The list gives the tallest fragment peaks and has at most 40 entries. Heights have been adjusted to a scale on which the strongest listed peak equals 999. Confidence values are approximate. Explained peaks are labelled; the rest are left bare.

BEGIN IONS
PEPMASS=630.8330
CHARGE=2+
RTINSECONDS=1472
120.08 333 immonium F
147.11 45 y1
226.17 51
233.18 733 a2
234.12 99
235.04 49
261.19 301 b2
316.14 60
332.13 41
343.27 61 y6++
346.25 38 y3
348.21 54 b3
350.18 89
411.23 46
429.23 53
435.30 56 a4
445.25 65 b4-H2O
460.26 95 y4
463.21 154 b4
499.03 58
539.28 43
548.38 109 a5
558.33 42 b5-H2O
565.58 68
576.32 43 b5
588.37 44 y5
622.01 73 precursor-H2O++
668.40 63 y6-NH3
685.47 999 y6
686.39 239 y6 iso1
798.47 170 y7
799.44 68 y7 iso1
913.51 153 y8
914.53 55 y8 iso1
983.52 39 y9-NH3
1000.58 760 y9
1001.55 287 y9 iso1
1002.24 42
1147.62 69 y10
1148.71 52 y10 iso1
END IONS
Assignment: LFSDLPQNAQK
P(correct): 0.99
Modifications: none; Chemical formula: C56H89N15O18; Bonds covered: 9 of 10; Protein: Adenylosuccinate synthetase (purA, B8I5L3); Taxon: Ruminiclostridium cellulolyticum

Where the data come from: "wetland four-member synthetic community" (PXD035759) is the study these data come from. A four-species synthetic wetland community (cellulolytic fermenter, sulfate reducer, hydrogenotrophic and acetoclastic methanogens) was grown on cellulose for 7 days, with or without daily sulfate addition, to study cross-feeding and the response to sulfate intrusion. Experimental condition: organism: Ruminiclostridium cellulolyticum + Desulfovibrio vulgaris + Methanospirillum hungatei + Methanosaeta concilii; strain: H10 + Hildenborough + JF-1 + GP6; material: cells (quad-culture cell pellet); medium: modified VM medium with 10 g/L cellulose. The digestion used trypsin. Run on LTQ Orbitrap Elite, fragmented with HCD. Fragment m/z values are accurate only to about 0.5.